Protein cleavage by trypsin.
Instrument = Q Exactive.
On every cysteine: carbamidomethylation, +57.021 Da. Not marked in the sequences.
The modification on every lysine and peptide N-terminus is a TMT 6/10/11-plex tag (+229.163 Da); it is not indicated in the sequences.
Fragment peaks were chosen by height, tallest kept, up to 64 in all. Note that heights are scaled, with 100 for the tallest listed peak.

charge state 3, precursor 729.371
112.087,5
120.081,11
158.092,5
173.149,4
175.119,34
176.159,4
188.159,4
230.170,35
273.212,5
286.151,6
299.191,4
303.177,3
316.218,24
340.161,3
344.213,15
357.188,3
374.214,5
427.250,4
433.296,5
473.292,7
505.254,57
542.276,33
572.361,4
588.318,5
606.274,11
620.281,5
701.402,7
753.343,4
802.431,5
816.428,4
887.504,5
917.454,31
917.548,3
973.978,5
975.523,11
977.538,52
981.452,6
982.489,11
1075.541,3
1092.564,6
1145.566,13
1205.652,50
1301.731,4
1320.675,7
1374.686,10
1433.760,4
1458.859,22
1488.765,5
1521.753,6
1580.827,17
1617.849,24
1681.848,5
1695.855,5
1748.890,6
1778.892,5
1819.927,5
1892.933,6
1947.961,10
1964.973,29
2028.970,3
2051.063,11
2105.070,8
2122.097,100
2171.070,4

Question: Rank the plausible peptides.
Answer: NM[Oxidation]DFLDIDKDMAQR
Match confidence: 0.99
Other possibilities: nothing close

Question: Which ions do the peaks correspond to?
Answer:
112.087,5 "R-NH3 immonium"
120.081,11 "F immonium"
158.092,5 "y1-NH3+"
173.149,4 "none"
175.119,34 "y1+"
176.159,4 "none"
188.159,4 "none"
230.170,35 "tag ion"
273.212,5 "none"
286.151,6 "y2-NH3+"
299.191,4 "none"
303.177,3 "y2+"
316.218,24 "a1+"
340.161,3 "none"
344.213,15 "b1+"
357.188,3 "y3-NH3+"
374.214,5 "y3+"
427.250,4 "b2-CH4SO+"
433.296,5 "none"
473.292,7 "int(DK)"
505.254,57 "y4+"
542.276,33 "b3-CH4SO+"
572.361,4 "none"
588.318,5 "int(DKD)"
606.274,11 "b3+"
620.281,5 "y5+"
701.402,7 "int(DIDK)"
753.343,4 "b4+"
802.431,5 "b5-CH4SO+"
816.428,4 "none"
887.504,5 "none"
917.454,31 "b6-CH4SO+"
917.548,3 "none"
973.978,5 "none"
975.523,11 "none"
977.538,52 "y6+"
981.452,6 "b6+"
982.489,11 "none"
1075.541,3 "y7-NH3+"
1092.564,6 "y7+"
1145.566,13 "b8-CH4SO+"
1205.652,50 "y8+"
1301.731,4 "none"
1320.675,7 "y9+"
1374.686,10 "none"
1433.760,4 "y10+"
1458.859,22 "none"
1488.765,5 "none"
1521.753,6 "none"
1580.827,17 "y11+"
1617.849,24 "b10-CH4SO+"
1681.848,5 "b10+"
1695.855,5 "y12+"
1748.890,6 "b11-CH4SO+"
1778.892,5 "y13-CH4SO+"
1819.927,5 "b12-CH4SO+"
1892.933,6 "none"
1947.961,10 "none"
1964.973,29 "none"
2028.970,3 "none"
2051.063,11 "none"
2105.070,8 "none"
2122.097,100 "none"
2171.070,4 "none"

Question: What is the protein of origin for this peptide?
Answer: ABC superfamily ATP binding cassette transporter, ABC protein (sufC, A0A0D1IDK8), residues 128 to 141 (other genes whose proteins hold it: 2).

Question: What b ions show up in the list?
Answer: b1, b3, b4, b6 and b10.

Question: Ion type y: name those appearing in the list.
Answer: y1, y2, y3, y4, y5, y6, y7, y8, y9, y10, y11 and y12.